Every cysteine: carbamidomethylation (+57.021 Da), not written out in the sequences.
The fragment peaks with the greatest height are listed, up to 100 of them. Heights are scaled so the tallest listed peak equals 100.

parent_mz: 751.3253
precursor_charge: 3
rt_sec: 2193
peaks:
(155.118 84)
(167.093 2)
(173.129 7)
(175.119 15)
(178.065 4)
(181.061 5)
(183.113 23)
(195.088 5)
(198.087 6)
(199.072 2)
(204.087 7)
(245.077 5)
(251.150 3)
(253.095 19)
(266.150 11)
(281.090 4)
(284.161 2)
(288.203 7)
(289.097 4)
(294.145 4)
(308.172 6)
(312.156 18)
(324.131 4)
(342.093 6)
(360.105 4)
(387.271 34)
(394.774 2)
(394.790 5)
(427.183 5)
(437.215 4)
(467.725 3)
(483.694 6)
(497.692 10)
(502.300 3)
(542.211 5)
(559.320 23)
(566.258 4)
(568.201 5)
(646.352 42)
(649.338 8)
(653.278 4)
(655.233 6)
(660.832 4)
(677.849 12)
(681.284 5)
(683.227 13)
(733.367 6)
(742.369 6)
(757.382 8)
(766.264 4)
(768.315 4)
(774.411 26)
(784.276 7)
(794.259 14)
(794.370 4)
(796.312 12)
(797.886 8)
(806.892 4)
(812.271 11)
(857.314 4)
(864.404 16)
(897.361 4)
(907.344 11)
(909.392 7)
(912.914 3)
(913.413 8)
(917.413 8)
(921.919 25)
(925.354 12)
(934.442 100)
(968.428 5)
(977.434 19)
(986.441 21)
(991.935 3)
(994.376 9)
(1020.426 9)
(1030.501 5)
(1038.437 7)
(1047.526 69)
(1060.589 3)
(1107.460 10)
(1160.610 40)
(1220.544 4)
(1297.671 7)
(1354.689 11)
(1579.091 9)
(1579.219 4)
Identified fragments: 175.119 -> y(1) +R | 288.203 -> y(2) +L | 387.271 -> y(3) +V | 502.300 -> y(4) +D | 559.320 -> y(5) +G | 646.352 -> y(6) +S | 774.411 -> y(7) +Q | 934.442 -> y(8) +C | 467.725 -> y(8)^2+ | 1047.526 -> y(9) +I | 1160.610 -> y(10) +L | 1297.671 -> y(11) +H | 649.338 -> y(11)^2+ | 1354.689 -> y(12) +G | 677.849 -> y(12)^2+ | 742.369 -> y(13)^2+ +E | 806.892 -> y(14)^2+ +E | 864.404 -> y(15)^2+ +D | 921.919 -> y(16)^2+ +D | 986.441 -> y(17)^2+ +E | 281.090 -> b(2) +S(ph)I | 757.382 -> y(7)-NH3 | 917.413 -> y(8)-NH3 | 1030.501 -> y(9)-NH3 | 733.367 -> y(13)-H2O^2+ | 797.886 -> y(14)-H2O^2+ | 912.914 -> y(16)-H2O^2+ | 913.413 -> y(16)-NH3^2+ | 977.434 -> y(17)-H2O^2+ | 183.113 -> b(2)-H3PO4 | 312.156 -> b(3)-H3PO4 | 427.183 -> b(4)-H3PO4 | 542.211 -> b(5)-H3PO4 | 857.314 -> b(8)-H3PO4 | 994.376 -> b(9)-H3PO4 | 497.692 -> b(9)-H3PO4^2+ | 1107.460 -> b(10)-H3PO4 | 1220.544 -> b(11)-H3PO4 | 253.095 -> a(2) | 167.093 -> int. GH-CO | 195.088 -> int. GH | 245.077 -> int. ED | 251.150 -> int. HL | 289.097 -> int. CQ | 308.172 -> int. GHL | 324.131 -> int. EGH | 342.093 -> int. EDD-H2O | 360.105 -> int. EDD | 437.215 -> int. EGHL
Call: S(ph)IEDDEEGHLICQSGDVLR, confident
Mods: phosphorylation on S1; Monoisotopic mass: 2250.9464 Da; Mass error: +3.4 ppm; Explained intensity: 68%; From protein: Dual specificity protein kinase CLK4 (CLK4, Q9HAZ1); Residues: 138-156; Protein's organism: Homo sapiens; Order not fixed by the main ion series: S1-I2

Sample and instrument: Derived from Homo sapiens. Sample conditions: strain: U2OS; material: cells; genotype: stable HA-RelA expression; treatment: etoposide; dose: 50 µM; time: 30 min; medium: DMEM with 10% FBS; extract: anti-HA RelA immunoprecipitation, TiO2 phosphopeptide enrichment. The sample was digested using trypsin. Peptides were fragmented with HCD and the spectra were recorded on Q Exactive HF.